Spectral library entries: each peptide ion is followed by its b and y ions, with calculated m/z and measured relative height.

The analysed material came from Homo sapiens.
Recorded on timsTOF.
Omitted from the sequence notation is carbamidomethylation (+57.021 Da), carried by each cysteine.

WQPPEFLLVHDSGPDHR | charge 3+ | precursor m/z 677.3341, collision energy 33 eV
312.178  52.9% "y2"
460.702  86.6% "y8^2"
524.258  16.3% "y4"
581.279  33.1% "y5"
668.311  36.0% "y6"
696.855  51.8% "y12^2"
761.376  40.7% "y13^2"
783.338  13.4% "y7"
809.902  40.1% "y14^2"
858.429  100.0% "y15^2"
859.912  55.2% "b15^2"
898.446  14.0% "b7"
920.397  31.4% "y8"
1019.465  35.5% "y9"
1132.549  19.2% "y10"

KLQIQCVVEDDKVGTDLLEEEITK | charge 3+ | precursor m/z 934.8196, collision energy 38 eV
490.287  35.2% "y4"
619.330  33.1% "y5"
728.877  41.6% "b12^2"
748.372  41.6% "y6"
778.411  61.3% "b13^2"
795.417  80.3% "y14^2"
806.922  39.4% "b14^2"
861.456  56.3% "y7"
870.487  32.4% "b7"
914.959  27.5% "b16^2"
917.452  67.6% "y16^2"
969.555  22.5% "b8"
974.540  17.6% "y8"
1089.567  28.2% "y9"
1096.536  100.0% "y19^2"
1098.598  42.3% "b9"
1213.625  36.6% "b10"
1217.107  31.7% "y21^2"
1247.637  35.2% "y11"
1281.136  29.6% "y22^2"
1337.678  57.8% "y23^2"
1346.705  7.0% "y12"

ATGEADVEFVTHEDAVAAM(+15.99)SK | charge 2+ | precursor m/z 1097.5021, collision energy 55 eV
381.180  45.9% "y3"
452.217  71.2% "y4"
523.254  64.0% "y5"
545.220  71.2% "b6"
622.323  85.6% "y6"
644.289  64.8% "b7"
693.360  45.9% "y7"
773.331  81.1% "b8"
808.387  100.0% "y8"
937.430  82.9% "y9"
1019.468  11.7% "b10"
1074.488  32.4% "y10"
1175.536  65.8% "y11"
1386.617  18.0% "b13"
1421.673  18.9% "y13"